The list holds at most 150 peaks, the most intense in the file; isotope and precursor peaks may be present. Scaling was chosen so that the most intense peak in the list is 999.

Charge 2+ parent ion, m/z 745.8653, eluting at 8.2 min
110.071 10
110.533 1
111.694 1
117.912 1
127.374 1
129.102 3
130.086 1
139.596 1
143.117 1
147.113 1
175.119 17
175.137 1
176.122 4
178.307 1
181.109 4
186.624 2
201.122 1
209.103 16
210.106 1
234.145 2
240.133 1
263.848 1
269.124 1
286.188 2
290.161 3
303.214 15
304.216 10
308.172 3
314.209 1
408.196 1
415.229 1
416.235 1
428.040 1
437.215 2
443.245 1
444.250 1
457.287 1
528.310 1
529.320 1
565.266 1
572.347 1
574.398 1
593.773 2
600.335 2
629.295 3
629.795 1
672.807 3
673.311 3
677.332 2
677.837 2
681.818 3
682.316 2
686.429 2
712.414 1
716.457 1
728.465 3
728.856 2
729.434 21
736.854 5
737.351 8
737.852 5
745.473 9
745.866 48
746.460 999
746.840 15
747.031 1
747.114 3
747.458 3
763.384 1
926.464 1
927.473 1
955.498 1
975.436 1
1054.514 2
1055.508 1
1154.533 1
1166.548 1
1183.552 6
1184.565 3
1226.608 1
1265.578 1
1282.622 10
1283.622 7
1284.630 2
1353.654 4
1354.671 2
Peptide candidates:
1) HAVEQYRAQCASK (prob. 0.99)
Modifications: none
Calculated mass: 1489.7096 Da
Precursor mass error: +4.3 ppm
Share of listed intensity explained: 13%
Source protein: Leucine--tRNA ligase (leuS, B2UM29)
Residues: 311-323
Protein's organism: Akkermansia muciniphila
Order not shown by the fragments: R7-Q9
Fragment ions:
mz,ion
110.071,immonium H
129.102,y(1)-H2O
130.086,y(1)-NH3
147.113,y(1)
181.109,a(2)
209.103,b(2)
210.106,b(2) 13C
234.145,y(2)
290.161,b(3)-H2O
308.172,b(3)
408.196,y(4)
437.215,b(4)
565.266,b(5)
593.773,b(10)²⁺
629.295,b(11)²⁺
629.795,b(11)²⁺ 13C
672.807,b(12)²⁺
673.311,b(12)²⁺ 13C
677.332,y(12)²⁺
677.837,y(12)²⁺ 13C
736.854,p-H2O²⁺
737.351,p-NH3²⁺
737.852,p-NH3²⁺ 13C
745.866,p²⁺
763.384,y(7)
926.464,y(8)
927.473,y(8) 13C
1054.514,y(9)
1055.508,y(9) 13C
1183.552,y(10)
1184.565,y(10) 13C
1265.578,y(11)-NH3
1282.622,y(11)
1283.622,y(11) 13C
1284.630,y(11) 13C2
1353.654,y(12)

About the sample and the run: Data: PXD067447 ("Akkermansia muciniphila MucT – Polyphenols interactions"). Sample origin: Akkermansia muciniphila ATCC BAA-835. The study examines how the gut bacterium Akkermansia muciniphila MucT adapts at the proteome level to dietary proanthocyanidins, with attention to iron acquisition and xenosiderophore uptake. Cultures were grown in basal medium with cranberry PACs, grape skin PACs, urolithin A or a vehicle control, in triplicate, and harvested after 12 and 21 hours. The sample: strain: MucT (ATCC BAA-835); material: cells; medium: basal medium; treatment: vehicle control; time: 21 h. Proteins were cut into peptides with trypsin. Mass spectrometer: Orbitrap Exploris 480. Fragmentation method: HCD.